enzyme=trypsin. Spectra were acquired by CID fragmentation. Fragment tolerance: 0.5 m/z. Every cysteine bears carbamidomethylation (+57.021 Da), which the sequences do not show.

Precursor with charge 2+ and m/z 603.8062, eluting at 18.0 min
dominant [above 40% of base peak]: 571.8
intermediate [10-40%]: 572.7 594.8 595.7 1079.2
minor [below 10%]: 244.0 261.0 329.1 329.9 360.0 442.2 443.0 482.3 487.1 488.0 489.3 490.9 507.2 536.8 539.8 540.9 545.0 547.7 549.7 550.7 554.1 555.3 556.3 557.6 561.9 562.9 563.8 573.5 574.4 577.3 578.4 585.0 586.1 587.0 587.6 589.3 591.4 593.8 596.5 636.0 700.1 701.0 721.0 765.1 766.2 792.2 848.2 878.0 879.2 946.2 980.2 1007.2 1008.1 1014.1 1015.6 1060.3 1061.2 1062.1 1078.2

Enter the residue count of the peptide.
The peptide is 10 residues long.

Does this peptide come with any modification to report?
Yes, the following: oxidation on M7.

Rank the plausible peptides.
KAEIEEM(ox)VNK
Match confidence: 0.99
Also possible: none found

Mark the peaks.
y2 = 261.0; y3 = 360.0; y4 = 507.2; y5 = 636.0; y6 = 765.1; y8 = 1007.2; y9 = 1078.2; b4 = 442.2; b6 = 700.1; b8 = 946.2; b5-NH3 = 554.1; precursor-H2O^2 = 594.8; precursor-NH3^2 = 595.7; y6 13C = 766.2; y8 13C = 1008.1